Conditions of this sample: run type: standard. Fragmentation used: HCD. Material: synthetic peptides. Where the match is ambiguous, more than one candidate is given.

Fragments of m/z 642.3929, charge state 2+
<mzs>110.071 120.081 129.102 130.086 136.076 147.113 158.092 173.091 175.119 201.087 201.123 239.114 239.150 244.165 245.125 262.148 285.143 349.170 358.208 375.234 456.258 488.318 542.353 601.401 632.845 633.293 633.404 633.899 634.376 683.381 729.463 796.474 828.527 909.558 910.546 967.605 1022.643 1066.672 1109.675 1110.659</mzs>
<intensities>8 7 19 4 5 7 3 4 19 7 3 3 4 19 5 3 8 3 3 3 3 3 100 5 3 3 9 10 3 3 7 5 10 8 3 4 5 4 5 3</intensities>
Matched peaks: y1 +R 175.12; y2 +S 262.15; y3 +L 375.23; y4 +L 488.32; y5 +L 601.40; y6 +Q 729.46; y7 +V 828.53; y9 2+ +VR 542.35; b2 +AE 201.09; b4 +VR 456.26; b6 +VQ 683.38; b7 +L 796.47; b8 +L 909.56; b9 +L 1022.64; b10 +S 1109.68; y1-NH3 158.09; y2-NH3 245.13; y3-NH3 358.21; y8-NH3 967.61; y9-NH3 1066.67; a2 173.09; LS internal 201.12
Peptide matches:
  AEVRVQLLLSR, almost certain
PTMs: none
Monoisotopic mass: 1282.7721 Da
Mass error: -0.7 ppm